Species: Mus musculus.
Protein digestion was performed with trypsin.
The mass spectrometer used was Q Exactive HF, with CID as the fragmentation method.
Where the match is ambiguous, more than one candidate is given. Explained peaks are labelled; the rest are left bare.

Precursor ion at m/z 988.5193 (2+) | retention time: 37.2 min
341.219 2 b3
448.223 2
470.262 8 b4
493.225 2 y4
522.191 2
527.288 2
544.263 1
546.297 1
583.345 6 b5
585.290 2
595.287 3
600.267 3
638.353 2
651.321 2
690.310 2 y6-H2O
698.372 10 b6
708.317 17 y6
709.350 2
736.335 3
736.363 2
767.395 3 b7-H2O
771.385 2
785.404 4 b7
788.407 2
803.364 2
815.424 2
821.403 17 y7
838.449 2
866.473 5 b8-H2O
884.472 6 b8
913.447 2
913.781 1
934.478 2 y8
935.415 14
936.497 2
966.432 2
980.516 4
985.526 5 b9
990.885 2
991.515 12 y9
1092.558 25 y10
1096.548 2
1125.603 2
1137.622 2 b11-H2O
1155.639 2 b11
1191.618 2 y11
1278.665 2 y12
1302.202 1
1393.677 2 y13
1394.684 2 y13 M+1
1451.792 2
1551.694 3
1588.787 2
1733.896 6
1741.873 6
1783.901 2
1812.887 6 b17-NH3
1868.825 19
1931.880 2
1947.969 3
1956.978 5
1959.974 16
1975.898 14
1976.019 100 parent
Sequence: LQVELDSVTGLLSQSD(cam)SK 60%; or LQVELDSVTGLLSQSDSK(cam) 10%
These differ only in where the modification sits.
Observed mass: 1975.024 Da